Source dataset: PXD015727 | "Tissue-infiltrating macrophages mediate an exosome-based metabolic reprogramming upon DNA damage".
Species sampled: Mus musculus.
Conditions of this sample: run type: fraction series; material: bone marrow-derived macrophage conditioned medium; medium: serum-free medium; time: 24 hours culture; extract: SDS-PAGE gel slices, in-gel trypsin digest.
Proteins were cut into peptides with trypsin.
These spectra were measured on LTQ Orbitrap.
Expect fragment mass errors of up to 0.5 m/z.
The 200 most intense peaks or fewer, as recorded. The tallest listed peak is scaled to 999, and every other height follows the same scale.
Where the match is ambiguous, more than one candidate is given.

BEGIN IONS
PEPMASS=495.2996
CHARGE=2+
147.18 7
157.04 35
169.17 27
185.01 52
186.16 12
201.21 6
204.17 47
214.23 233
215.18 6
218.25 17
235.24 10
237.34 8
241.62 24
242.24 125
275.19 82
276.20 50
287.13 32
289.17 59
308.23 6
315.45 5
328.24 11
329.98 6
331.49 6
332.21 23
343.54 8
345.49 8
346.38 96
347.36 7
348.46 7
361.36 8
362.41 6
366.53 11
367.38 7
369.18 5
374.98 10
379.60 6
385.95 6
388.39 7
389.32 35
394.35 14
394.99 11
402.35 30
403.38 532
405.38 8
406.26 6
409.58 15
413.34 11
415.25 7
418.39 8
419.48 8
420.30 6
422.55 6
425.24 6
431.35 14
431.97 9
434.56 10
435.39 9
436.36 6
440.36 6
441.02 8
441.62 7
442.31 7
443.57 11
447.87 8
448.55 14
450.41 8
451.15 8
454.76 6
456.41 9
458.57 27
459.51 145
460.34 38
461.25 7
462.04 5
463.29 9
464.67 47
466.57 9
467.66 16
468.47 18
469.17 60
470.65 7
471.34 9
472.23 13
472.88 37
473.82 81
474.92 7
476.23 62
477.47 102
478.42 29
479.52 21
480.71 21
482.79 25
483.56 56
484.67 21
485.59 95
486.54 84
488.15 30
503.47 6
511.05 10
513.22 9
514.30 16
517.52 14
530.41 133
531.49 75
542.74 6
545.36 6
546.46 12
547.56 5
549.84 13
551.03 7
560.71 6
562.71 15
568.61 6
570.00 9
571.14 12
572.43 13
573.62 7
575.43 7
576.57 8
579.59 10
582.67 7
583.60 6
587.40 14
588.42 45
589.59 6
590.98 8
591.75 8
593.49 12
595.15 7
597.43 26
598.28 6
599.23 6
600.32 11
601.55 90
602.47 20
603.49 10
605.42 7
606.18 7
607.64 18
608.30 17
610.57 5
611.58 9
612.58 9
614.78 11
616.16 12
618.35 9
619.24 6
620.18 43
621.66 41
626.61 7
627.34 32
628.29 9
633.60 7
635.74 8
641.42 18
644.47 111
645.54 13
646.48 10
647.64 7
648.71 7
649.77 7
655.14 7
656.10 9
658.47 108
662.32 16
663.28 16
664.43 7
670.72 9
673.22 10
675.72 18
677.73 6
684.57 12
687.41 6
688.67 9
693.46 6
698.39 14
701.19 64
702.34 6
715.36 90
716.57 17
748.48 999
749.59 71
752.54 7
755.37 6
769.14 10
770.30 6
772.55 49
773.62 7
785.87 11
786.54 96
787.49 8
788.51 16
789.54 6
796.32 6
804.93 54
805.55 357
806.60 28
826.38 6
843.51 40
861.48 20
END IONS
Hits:
- AIFQAIAAK[Carbamidomethyl]: 0.35
Peak identities: y1+ at 204.17; y2+ at 275.19; y3+ at 346.38; y4+ at 459.51; y5+ at 530.41; y6+ at 658.47; y7+ at 805.55; y7++ at 403.38; b3+ at 332.21; b6+ at 644.47; b7+ at 715.36; b8+ at 786.54; b6-NH3+ at 627.34; b6-NH3+ 13C at 628.29; b6+ 13C at 645.54; b8+ 13C at 787.49; y7+ 13C at 806.60